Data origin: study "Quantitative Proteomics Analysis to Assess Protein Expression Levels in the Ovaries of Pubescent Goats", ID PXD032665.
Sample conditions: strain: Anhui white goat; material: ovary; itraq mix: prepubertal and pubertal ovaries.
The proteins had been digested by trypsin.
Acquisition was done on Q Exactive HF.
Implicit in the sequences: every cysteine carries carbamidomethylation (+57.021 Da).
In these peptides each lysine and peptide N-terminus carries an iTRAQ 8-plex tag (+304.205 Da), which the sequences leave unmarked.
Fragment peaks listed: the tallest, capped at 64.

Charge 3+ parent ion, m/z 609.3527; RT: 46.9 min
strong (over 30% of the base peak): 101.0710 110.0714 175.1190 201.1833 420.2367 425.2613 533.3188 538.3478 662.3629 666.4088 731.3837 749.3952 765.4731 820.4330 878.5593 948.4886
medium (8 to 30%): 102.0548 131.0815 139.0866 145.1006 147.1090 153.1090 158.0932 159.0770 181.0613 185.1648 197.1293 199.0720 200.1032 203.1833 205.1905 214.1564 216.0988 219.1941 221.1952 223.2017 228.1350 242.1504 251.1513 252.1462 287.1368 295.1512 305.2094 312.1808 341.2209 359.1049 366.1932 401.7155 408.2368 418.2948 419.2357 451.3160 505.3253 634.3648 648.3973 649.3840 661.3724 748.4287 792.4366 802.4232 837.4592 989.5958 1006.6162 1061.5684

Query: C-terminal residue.
That is arginine (R).

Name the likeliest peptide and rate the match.
DLESAQLVQILHR, secure

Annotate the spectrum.
101.0710: immonium Q; 102.0548: immonium E; 110.0714: immonium H; 131.0815: int SA-28; 158.0932: y1-17; 159.0770: int SA; 175.1190: y1; 200.1032: int AQ; 214.1564: int QL-28; 228.1350: int VQ; 242.1504: int QL; 251.1513: int LH; 287.1368: int SAQ; 295.1512: y2-17; 305.2094: whole tag; 312.1808: y2; 408.2368: y3-17; 420.2367: b1; 425.2613: y3; 505.3253: a2; 533.3188: b2; 538.3478: y4; 634.3648: a3; 649.3840: y5-17; 662.3629: b3; 666.4088: y5; 731.3837: b4-18; 749.3952: b4; 765.4731: y6; 792.4366: a5; 802.4232: b5-18; 820.4330: b5; 878.5593: y7; 948.4886: b6; 989.5958: y8-17; 1006.6162: y8; 1061.5684: b7

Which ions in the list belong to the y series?
y1, y2, y3, y4, y5, y6, y7 and y8.

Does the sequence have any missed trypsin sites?
Zero missed sites.

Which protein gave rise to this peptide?
Rap1 GTPase-GDP dissociation stimulator 1 (RAP1GDS1, A0A452EFV7), residues 529 to 541.

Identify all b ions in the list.
b1, b2, b3, b4, b5, b6 and b7.